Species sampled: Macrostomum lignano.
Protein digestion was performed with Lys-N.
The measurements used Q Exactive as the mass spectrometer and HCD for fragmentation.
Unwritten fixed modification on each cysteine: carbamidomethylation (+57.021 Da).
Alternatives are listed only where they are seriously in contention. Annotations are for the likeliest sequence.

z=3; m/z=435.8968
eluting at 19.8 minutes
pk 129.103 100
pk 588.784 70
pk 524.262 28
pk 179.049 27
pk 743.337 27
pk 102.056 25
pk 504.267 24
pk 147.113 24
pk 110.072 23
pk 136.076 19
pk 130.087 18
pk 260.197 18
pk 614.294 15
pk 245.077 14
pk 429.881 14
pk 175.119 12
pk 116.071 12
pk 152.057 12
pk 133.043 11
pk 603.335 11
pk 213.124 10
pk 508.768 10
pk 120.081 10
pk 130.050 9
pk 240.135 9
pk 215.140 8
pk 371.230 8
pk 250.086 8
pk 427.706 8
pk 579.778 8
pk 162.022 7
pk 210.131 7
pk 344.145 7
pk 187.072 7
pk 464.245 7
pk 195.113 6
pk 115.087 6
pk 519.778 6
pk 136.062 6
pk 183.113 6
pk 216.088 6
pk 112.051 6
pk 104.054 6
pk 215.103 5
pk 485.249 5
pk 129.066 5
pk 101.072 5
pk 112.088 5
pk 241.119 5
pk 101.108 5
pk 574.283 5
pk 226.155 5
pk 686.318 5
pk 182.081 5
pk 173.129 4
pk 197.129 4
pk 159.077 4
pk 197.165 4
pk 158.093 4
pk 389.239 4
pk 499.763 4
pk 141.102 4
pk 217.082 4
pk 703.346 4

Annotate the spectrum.
147.113 y1+ +K, 260.197 y2+ +L, 389.239 y3+ +E, 504.267 y4+ +D, 603.335 y5+ +V, 129.103 b2++ +KK, 703.346 b6+, 130.087 y1-NH3+, 371.230 y3-H2O+, 686.318 b6-NH3+, 101.108 a1+, 344.145 internal EVD, 102.056 E immonium, 104.054 M immonium

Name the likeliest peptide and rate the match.
KKMEGEVDELK, 0.99

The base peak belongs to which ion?
Ion: b2++. m/z: 129.103. Corresponds to the first 2 residues (KK), charge 2+.

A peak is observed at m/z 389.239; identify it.
m/z 389.239 is labelled y3+, which refers to the last 3 residues (ELK), charge 1+.

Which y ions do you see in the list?
y1, y2, y3, y4 and y5.